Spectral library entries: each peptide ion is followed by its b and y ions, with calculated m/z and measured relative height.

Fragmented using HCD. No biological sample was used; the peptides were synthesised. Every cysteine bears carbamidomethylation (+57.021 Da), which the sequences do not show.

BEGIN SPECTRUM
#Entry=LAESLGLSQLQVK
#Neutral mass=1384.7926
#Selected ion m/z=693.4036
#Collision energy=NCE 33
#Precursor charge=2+
m/z | Int. | label
--- | --- | ---
147.113 | 0.17 | y1
185.128 | 0.56 | b2
246.181 | 0.12 | y2
314.171 | 0.15 | b3
374.240 | 0.13 | y3
401.203 | 0.14 | b4
487.324 | 0.15 | y4
493.306 | 0.02 | y9++
514.287 | 0.02 | b5
571.309 | 0.04 | b6
615.382 | 0.10 | y5
684.393 | 0.02 | b7
702.414 | 0.45 | y6
815.499 | 0.19 | y7
872.520 | 1.00 | y8
985.604 | 0.23 | y9
1072.636 | 0.33 | y10
1201.679 | 0.13 | y11
1272.716 | 0.07 | y12
END SPECTRUM

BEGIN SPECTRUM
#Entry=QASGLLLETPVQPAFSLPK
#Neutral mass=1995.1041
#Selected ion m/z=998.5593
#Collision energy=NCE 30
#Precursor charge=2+
m/z | Int. | label
--- | --- | ---
147.113 | 0.06 | y1
200.103 | 0.10 | b2
244.166 | 0.30 | y2
287.135 | 0.04 | b3
344.156 | 0.06 | b4
444.282 | 0.08 | y4
457.241 | 0.20 | b5
570.325 | 0.25 | b6
591.350 | 0.05 | y5
683.409 | 0.10 | b7
759.440 | 0.56 | y7
812.451 | 0.10 | b8
887.499 | 0.14 | y8
913.499 | 0.10 | b9
1083.620 | 1.00 | y10
1184.667 | 0.57 | y11
1313.710 | 0.59 | y12
1426.794 | 0.45 | y13
1539.878 | 0.22 | y14
1709.984 | 0.07 | y16
END SPECTRUM

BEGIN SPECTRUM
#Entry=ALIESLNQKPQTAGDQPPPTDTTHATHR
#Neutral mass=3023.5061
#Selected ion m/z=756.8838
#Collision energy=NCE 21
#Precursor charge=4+
m/z | Int. | label
--- | --- | ---
175.119 | 0.01 | y1
185.128 | 0.30 | b2
298.213 | 0.23 | b3
311.164 | 0.01 | y5++
411.871 | 0.01 | y11+++
412.212 | 0.02 | y7++
413.226 | 0.01 | y3
427.255 | 0.19 | b4
444.221 | 0.16 | y12+++
469.726 | 0.01 | y8++
484.263 | 0.01 | y4
486.908 | 0.01 | y13+++
499.287 | 0.01 | b9++
514.287 | 0.09 | b5
525.250 | 0.01 | y14+++
544.257 | 0.01 | y15+++
547.814 | 0.01 | b10++
567.936 | 0.02 | y16+++
568.776 | 0.02 | y10++
601.619 | 0.03 | y17+++
611.843 | 0.01 | b11++
617.302 | 0.14 | y11++
621.322 | 0.01 | y5
627.371 | 0.08 | b6
662.367 | 0.04 | b12++
665.829 | 1.00 | y12++
676.656 | 0.23 | y19+++
697.886 | 0.05 | b13++
719.354 | 0.22 | y20+++
726.396 | 0.02 | b14++
729.858 | 0.09 | y13++
741.414 | 0.05 | b7
762.040 | 0.14 | y21+++
783.910 | 0.05 | b15++
787.371 | 0.08 | y14++
800.055 | 0.54 | y22+++
815.882 | 0.35 | y15++
823.417 | 0.01 | y7
837.749 | 0.22 | y23+++
847.939 | 0.13 | b16++
851.401 | 0.09 | y16++
866.760 | 0.58 | y24+++
869.473 | 0.06 | b8
901.924 | 0.06 | y17++
909.774 | 0.56 | y25+++
938.444 | 0.01 | y8
947.469 | 0.22 | y26+++
950.805 | 0.01 | b27+++
965.954 | 0.01 | y18++
997.568 | 0.05 | b9
1014.480 | 0.06 | y19++
1136.544 | 0.01 | y10
1222.679 | 0.01 | b11
1233.597 | 0.03 | y11
1323.727 | 0.01 | b12
1330.650 | 0.01 | y12
1566.812 | 0.01 | b15
1694.871 | 0.01 | b16
END SPECTRUM

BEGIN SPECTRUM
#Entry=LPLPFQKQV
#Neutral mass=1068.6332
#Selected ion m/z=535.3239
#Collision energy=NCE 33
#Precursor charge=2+
m/z | Int. | label
--- | --- | ---
118.086 | 0.07 | y1
211.144 | 1.00 | b2
246.145 | 0.07 | y2
324.228 | 0.16 | b3
373.713 | 0.30 | y6++
374.240 | 0.16 | y3
478.782 | 0.12 | y8++
502.298 | 0.15 | y4
649.367 | 0.08 | y5
696.408 | 0.06 | b6
746.420 | 0.98 | y6
824.503 | 0.10 | b7
859.504 | 0.17 | y7
956.556 | 0.06 | y8
END SPECTRUM

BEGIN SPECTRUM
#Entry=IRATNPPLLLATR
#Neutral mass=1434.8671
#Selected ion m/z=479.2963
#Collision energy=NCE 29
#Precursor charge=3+
m/z | Int. | label
--- | --- | ---
175.119 | 0.04 | y1
221.642 | 0.01 | b4++
230.648 | 0.02 | y4++
270.192 | 0.01 | b2
276.167 | 0.04 | y2
278.664 | 0.04 | b5++
287.190 | 0.02 | y5++
327.190 | 0.22 | b6++
347.204 | 0.22 | y3
375.716 | 0.12 | b7++
392.258 | 0.07 | y7++
432.259 | 0.10 | b8++
440.784 | 0.43 | y8++
442.277 | 0.03 | b4
460.288 | 0.39 | y4
488.801 | 0.03 | b9++
545.343 | 0.01 | b10++
556.320 | 1.00 | b5
573.372 | 0.43 | y5
653.373 | 0.02 | b6
686.456 | 0.23 | y6
750.426 | 0.01 | b7
783.509 | 0.31 | y7
863.510 | 0.13 | b8
880.561 | 0.01 | y8
976.594 | 0.05 | b9
END SPECTRUM

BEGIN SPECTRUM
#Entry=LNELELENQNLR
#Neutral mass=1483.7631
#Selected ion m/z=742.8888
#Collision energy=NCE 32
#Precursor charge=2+
m/z | Int. | label
--- | --- | ---
175.119 | 0.19 | y1
228.134 | 0.81 | b2
288.203 | 0.09 | y2
357.177 | 1.00 | b3
402.246 | 0.15 | y3
443.741 | 0.01 | y7++
470.261 | 0.11 | b4
508.262 | 0.01 | y8++
530.305 | 0.14 | y4
564.804 | 0.01 | y9++
599.304 | 0.08 | b5
629.325 | 0.01 | y10++
644.347 | 0.53 | y5
712.388 | 0.02 | b6
773.390 | 0.68 | y6
841.430 | 0.01 | b7
886.474 | 0.85 | y7
955.473 | 0.01 | b8
1015.517 | 0.88 | y8
1128.601 | 0.40 | y9
1257.643 | 0.24 | y10
1371.686 | 0.04 | y11
END SPECTRUM

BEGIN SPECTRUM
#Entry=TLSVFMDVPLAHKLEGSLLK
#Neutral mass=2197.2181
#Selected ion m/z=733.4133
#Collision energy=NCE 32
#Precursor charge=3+
m/z | Int. | label
--- | --- | ---
147.113 | 0.05 | y1
187.144 | 1.00 | y3++
215.139 | 0.42 | b2
260.197 | 0.05 | y2
302.171 | 0.17 | b3
373.281 | 0.01 | y3
401.239 | 0.02 | b4
460.313 | 0.01 | y4
512.811 | 0.01 | y9++
517.334 | 0.05 | y5
548.330 | 0.02 | y10++
646.377 | 0.03 | y6
653.398 | 0.39 | y12++
702.932 | 0.20 | y13++
759.461 | 0.05 | y7
760.446 | 0.16 | y14++
825.966 | 0.19 | y15++
887.556 | 0.04 | y8
899.500 | 0.37 | y16++
949.034 | 0.07 | y17++
992.550 | 0.25 | y18++
1024.615 | 0.07 | y9
1095.652 | 0.04 | y10
1208.736 | 0.02 | y11
1305.789 | 0.22 | y12
1404.857 | 0.01 | y13
1519.884 | 0.02 | y14
1650.925 | 0.01 | y15
END SPECTRUM